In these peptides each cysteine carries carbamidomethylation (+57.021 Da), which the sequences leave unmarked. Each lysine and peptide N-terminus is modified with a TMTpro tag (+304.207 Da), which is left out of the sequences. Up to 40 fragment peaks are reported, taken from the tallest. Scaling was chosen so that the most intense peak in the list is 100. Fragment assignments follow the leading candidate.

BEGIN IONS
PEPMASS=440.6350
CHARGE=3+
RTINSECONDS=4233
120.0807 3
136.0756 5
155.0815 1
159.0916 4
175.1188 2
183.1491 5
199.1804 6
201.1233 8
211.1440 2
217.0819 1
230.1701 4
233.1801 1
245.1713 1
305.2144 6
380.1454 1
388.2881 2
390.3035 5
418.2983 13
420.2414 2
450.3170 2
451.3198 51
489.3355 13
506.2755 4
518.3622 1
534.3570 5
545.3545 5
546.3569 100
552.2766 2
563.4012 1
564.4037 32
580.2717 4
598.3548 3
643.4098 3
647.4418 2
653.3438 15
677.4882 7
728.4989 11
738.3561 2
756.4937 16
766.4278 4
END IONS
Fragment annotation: 546.3569 -> b3, 451.3198 -> y1, 564.4037 -> y2, 756.4937 -> b5, 418.2983 -> b1, 489.3355 -> b2, 728.4989 -> a5, 677.4882 -> y3, 305.2144 -> cleaved tag, 390.3035 -> a1, 183.1491 -> internal PL-CO, 643.4098 -> b4, 211.1440 -> internal PL, 155.0815 -> internal GP, 518.3622 -> a3
Match: LAGPLLK
Estimated confidence: 0.99
Also possible: none found
PTMs: only the fixed ones
Elemental formula: C50[13C]14H112N10[15N]4O14
Bond coverage: 6 of 6
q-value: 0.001
Protein: Delta-1-pyrroline-5-carboxylate synthase (Aldh18a1, A0A8I6AAN3)
Protein positions: 418-424
Taxon: Rattus norvegicus

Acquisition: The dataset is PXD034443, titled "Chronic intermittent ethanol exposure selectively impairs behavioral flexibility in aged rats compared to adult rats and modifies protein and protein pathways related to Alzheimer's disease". The sample was prepared from Rattus norvegicus. Sample details: material: hippocampus; time: young adult (8 weeks old at start); tmt mix: ethanol gavage and water gavage rats; fraction: 22. Proteolysis: trypsin. MS instrument: Q Exactive HF.